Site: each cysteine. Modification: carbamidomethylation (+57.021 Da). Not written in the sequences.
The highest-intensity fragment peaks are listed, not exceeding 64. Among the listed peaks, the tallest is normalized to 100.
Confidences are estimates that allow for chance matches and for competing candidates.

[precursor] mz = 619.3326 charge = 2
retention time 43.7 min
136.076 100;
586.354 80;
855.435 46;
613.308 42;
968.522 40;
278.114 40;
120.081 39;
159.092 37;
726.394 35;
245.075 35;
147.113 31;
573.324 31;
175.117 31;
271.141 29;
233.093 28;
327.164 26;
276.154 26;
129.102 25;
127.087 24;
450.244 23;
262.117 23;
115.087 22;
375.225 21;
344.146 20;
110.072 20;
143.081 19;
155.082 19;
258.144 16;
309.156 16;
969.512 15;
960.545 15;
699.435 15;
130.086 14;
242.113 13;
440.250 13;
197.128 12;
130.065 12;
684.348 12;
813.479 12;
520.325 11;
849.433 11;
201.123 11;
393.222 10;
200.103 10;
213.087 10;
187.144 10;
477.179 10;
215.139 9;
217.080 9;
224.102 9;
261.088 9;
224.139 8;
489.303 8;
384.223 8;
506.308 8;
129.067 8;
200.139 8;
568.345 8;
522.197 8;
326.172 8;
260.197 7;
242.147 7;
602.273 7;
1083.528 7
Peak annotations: {"y1": 147.113, "y2": 260.197, "y4": 489.303, "y5": 586.354, "y6": 699.435, "y7": 813.479, "y8": 960.545, "b2": 278.114, "y1-H2O": 129.102, "y1-NH3": 130.086, "y5-H2O": 568.345, "b2-NH3": 261.088, "b4-NH3": 522.197, "internal-PTQ-H2O": 309.156, "internal-PTQ": 327.164, "internal-IPTQ": 440.250, "Imm-F": 120.081, "Imm-Y": 136.076}
Possible sequences: {"YNFNIPTQLK": "99%"}
PTMs: none | Molecular formula: C58H88N14O16 | Calculated monoisotopic mass: 1236.6503 Da | Precursor mass error: +0.3 ppm | Intensity explained: 36% | Bond coverage: 7 of 9 | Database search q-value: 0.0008 | Stretches of unproven order: Y1-N2, T7-Q8

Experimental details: The peptides come from proteins digested with trypsin. Setup: Q Exactive, HCD.